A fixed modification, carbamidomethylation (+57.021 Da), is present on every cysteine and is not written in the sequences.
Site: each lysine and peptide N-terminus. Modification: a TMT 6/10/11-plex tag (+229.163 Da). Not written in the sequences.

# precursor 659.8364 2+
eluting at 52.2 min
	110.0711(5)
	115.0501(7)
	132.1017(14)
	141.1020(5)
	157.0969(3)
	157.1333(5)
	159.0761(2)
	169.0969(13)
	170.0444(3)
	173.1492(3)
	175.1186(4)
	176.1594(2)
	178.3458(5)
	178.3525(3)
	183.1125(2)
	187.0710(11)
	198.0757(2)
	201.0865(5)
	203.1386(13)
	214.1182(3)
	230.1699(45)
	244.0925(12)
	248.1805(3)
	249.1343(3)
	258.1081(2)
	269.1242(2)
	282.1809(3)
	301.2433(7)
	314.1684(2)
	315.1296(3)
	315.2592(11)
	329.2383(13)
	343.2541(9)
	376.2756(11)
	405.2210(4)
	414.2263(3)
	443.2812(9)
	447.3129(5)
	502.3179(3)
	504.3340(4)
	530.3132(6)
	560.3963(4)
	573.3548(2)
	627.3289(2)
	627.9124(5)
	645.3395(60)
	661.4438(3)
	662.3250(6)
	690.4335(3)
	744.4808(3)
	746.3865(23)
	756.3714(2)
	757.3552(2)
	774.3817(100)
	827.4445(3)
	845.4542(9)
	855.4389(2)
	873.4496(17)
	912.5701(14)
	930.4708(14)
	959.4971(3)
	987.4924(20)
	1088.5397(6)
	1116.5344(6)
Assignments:
115.0501 → int GG
132.1017 → y1
157.0969 → int VG
159.0761 → int GE-CO
187.0710 → int GE
201.0865 → int EA
203.1386 → y2
214.1182 → int VGG
230.1699 → cleaved tag
244.0925 → int GGE
258.1081 → int GEA
301.2433 → a1
314.1684 → y3-H2O
315.1296 → int GGEA
329.2383 → b1
443.2812 → b2
502.3179 → a3
530.3132 → b3
627.3289 → b4-H2O
645.3395 → b4
746.3865 → a5
756.3714 → b5-H2O
757.3552 → b5-NH3
774.3817 → b5
845.4542 → a6
855.4389 → b6-H2O
873.4496 → b6
930.4708 → b7
959.4971 → a8
987.4924 → b8
1088.5397 → a9
1116.5344 → b9
Sequence: VNSDEVGGEAL - confident, 99%
Formula: C52[13C]4H92N13[15N]O22; Theoretical neutral mass: 1317.6615 Da; Matched intensity: 74%; Cleavages seen: 10 of 10; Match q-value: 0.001; Measured neutral mass: 1317.658 Da; Cleavage: one end was not made by the enzyme

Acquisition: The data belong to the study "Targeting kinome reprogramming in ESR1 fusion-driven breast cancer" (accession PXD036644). Species listed for the study: Homo sapiens and Mus musculus. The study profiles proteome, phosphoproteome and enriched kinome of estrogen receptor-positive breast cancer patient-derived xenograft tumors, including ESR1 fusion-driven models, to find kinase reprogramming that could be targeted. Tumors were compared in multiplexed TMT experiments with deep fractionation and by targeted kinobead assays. Proteolysis was carried out with trypsin. Precursors were fragmented using HCD; instrument: LTQ Orbitrap.